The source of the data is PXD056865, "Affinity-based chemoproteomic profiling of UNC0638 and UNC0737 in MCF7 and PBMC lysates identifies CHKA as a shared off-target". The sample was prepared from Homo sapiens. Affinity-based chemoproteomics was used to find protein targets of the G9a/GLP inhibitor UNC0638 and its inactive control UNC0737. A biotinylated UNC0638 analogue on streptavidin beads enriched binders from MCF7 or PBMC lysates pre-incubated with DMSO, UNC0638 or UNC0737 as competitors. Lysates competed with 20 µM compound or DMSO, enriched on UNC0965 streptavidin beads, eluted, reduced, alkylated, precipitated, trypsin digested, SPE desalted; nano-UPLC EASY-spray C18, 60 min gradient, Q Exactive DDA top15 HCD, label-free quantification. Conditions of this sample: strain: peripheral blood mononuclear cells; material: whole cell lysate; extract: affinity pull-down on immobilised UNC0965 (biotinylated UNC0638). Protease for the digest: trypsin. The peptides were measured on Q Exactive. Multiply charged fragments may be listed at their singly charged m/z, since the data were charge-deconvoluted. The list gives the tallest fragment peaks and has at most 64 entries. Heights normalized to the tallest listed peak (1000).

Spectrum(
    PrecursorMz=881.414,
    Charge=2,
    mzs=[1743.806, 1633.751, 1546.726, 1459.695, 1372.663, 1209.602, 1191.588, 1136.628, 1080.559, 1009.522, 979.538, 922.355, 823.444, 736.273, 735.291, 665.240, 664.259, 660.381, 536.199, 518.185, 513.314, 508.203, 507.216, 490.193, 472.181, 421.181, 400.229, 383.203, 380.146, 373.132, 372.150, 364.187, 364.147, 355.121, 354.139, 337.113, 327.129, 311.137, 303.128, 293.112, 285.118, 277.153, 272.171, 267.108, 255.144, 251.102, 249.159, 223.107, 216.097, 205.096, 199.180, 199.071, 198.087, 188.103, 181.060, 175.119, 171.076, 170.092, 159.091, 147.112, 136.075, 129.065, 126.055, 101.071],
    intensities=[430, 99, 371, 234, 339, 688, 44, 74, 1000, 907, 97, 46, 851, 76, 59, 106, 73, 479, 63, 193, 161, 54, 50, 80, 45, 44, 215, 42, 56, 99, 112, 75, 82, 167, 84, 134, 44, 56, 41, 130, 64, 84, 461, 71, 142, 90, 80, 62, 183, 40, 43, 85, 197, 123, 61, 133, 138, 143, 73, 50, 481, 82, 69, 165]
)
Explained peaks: 101.071: a1, 136.075: imm. Y, 159.091: imm. W, 175.119: y1, 188.103: a2, 198.087: b2-H2O, 199.071: b2-NH3, 216.097: b2, 223.107: int(SY-CO), 251.102: int(SY), 255.144: y2-NH3, 272.171: y2, 285.118: b3-H2O, 293.112: int(YE), 303.128: b3, 311.137: int(YF), 364.147: int(YEA), 372.150: b4-H2O, 373.132: b4-NH3, 380.146: int(SYE), 383.203: y3-NH3, 400.229: y3, 513.314: y4, 536.199: b5-NH3, 660.381: y5, 664.259: b6-H2O, 665.240: b6-NH3, 735.291: b7-H2O, 736.273: b7-NH3, 823.444: y6, 922.355: b8-NH3, 1009.522: y7, 1080.559: y8, 1191.588: y9-H2O, 1209.602: y9, 1372.663: y10, 1459.695: y11, 1546.726: y12, 1633.751: y13
Best match: QSSSYEAWYFLQPR
Posterior probability: 99%
PTMs: none
Molecular formula: C82H112N20O24
Theoretical neutral mass: 1760.8158 Da
Backbone bonds with an ion: 13 of 13
From protein: Ras GTPase-activating protein 3 (RASA3, Q14644)
Position in protein: 255-268
Organism: Homo sapiens
Measured neutral mass: 1760.813 Da
Residues whose order the peaks leave open: none